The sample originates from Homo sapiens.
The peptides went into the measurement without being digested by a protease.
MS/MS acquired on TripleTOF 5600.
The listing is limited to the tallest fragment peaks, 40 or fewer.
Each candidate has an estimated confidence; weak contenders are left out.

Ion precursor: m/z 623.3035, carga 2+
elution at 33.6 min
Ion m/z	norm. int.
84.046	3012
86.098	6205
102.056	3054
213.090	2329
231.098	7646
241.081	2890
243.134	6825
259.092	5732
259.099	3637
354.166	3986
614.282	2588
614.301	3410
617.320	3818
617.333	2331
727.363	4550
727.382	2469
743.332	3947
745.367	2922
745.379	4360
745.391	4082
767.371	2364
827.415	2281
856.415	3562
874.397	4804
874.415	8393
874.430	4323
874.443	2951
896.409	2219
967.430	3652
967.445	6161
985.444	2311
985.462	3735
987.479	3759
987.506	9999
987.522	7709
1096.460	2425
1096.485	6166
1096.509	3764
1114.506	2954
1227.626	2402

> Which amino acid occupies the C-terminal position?
Leucine or isoleucine (L/I)

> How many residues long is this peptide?
Its length is 10 residues.

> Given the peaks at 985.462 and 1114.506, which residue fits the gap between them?
Gap: 129.044 | Match: glutamate (E) | Residue mass: 129.043

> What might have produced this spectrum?
EELEQREAEL
Confidence: 99%

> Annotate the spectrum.
86.098 [imm L/I]; 102.056 [a1+]; 231.098 [a2+]; 241.081 [b2-H2O+]; 243.134 [y2-H2O+]; 259.092 [b2+]; 354.166 [b3-H2O+]; 614.301 [precursor-H2O++]; 617.320 [y5+]; 727.382 [y6-H2O+]; 745.379 [y6+]; 767.371 [b6-H2O+]; 856.415 [y7-H2O+]; 874.430 [y7+]; 896.409 [b7-H2O+]; 967.445 [b8-H2O+]; 985.462 [b8+]; 987.506 [y8+]; 1096.485 [b9-H2O+]; 1114.506 [b9+]

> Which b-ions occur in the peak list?
b2, b8 and b9.

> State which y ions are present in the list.
y5, y6, y7 and y8.